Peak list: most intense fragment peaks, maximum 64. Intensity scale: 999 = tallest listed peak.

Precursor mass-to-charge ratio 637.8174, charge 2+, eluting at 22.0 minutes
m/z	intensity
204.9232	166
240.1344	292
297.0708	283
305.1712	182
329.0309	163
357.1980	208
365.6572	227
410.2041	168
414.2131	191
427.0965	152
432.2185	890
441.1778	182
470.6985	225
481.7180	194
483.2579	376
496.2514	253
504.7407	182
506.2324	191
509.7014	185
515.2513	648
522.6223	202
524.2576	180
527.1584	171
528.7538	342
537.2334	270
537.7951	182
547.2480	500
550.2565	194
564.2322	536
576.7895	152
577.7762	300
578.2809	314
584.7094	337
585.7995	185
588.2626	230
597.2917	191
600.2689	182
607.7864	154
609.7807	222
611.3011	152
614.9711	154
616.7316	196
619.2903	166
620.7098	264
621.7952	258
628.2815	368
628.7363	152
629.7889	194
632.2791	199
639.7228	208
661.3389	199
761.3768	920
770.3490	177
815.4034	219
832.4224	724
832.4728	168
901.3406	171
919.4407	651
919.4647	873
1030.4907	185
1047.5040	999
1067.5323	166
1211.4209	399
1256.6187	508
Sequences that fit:
1. NIQSATLDAQ(deam)GR (highly likely, 95%)
Mods: deamidation on Q10
Chemical formula: C51H87N17O21
Source protein: Glucose / sorbosone dehydrogenase (CCNA_01575, A0A0H3C7S1)
Observed mass: 1273.620 Da
Order not fixed by the main ion series: N1-I2, T6-L7, A9-R12
Fragment matches: 432.2185 is y(4) | 496.2514 is b(5)-H2O | 515.2513 is y(10)-H2O 2+ | 524.2576 is y(10) 2+ | 547.2480 is y(5) | 597.2917 is b(6)-H2O | 761.3768 is y(7) | 815.4034 is y(8)-NH3 | 832.4224 is y(8) | 919.4407 is y(9) | 1030.4907 is y(10)-NH3 | 1047.5040 is y(10)

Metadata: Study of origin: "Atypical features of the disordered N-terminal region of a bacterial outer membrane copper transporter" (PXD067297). Taxonomy: Caulobacter vibrioides NA1000. Proteolysis was carried out with trypsin. Measured on timsTOF Pro.